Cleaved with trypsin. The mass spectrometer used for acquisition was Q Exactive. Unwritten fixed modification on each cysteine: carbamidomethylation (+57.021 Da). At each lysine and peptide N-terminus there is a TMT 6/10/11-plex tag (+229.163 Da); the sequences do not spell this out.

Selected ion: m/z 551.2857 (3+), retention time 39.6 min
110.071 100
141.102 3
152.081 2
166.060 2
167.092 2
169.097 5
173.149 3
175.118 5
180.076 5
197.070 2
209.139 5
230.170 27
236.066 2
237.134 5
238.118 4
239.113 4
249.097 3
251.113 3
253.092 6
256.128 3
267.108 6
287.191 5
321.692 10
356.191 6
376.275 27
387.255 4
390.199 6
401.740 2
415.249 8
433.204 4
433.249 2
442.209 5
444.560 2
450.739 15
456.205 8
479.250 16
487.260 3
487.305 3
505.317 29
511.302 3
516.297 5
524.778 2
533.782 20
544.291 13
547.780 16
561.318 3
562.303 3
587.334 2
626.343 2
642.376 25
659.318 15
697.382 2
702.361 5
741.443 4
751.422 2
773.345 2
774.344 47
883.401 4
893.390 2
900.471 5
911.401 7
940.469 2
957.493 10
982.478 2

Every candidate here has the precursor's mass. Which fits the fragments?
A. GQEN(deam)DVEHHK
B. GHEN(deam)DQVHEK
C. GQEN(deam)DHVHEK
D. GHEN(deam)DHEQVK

Candidate C, GQEN(deam)DHVHEK. Match counts for b and y ions: 6 for A, 8 for B, 12 for C and 2 for D.

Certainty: 99%
Fragment matches: 110.07 is H immonium, 209.14 is internal HV-CO, 230.17 is whole tag, 237.13 is internal HV, 239.11 is internal HE-CO, 249.10 is internal HE-H2O, 253.09 is internal DH, 267.11 is internal HE, 287.19 is b1, 321.69 is y3++, 376.28 is y1, 387.26 is a2, 415.25 is b2, 456.21 is b6++, 487.31 is y2-H2O, 505.32 is y2, 516.30 is a3, 544.29 is b3, 642.38 is y3, 659.32 is b4, 741.44 is y4, 774.34 is b5, 893.39 is b6-H2O, 911.40 is b6